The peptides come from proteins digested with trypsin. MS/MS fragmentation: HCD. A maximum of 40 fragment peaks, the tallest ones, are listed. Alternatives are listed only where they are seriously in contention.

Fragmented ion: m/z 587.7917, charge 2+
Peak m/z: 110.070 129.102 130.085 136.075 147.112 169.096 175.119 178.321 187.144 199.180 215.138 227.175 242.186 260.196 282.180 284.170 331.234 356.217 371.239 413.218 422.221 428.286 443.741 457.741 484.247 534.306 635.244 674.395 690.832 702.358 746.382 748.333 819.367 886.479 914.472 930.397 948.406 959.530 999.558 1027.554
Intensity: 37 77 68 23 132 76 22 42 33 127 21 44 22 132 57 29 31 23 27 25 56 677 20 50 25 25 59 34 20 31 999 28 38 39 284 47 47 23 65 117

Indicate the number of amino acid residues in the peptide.
Length: 10 residues.

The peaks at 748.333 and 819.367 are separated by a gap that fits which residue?
A gap of 71.034 fits alanine (A), residue mass 71.037.

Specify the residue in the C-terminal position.
K, that is, lysine.

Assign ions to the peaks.
147.112 y1; 284.170 y2; 413.218 y3; 484.247 y4; 635.244 y5; 748.333 y6; 819.367 y7; 948.406 y8; 227.175 b2; 356.217 b3; 129.102 y1-H2O; 130.085 y1-NH3; 930.397 y8-H2O; 199.180 a2; 110.070 Imm-H

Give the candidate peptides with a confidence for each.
{"LIEALC[+47.9847]AEHK": "strong"}

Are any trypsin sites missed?
Missed cleavages: none.

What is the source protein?
40S ribosomal protein S12 (Rt10032_c07g3032, A0A511KGH5, Rhodotorula toruloides), residues 81 to 90 (other genes whose proteins hold it: 3).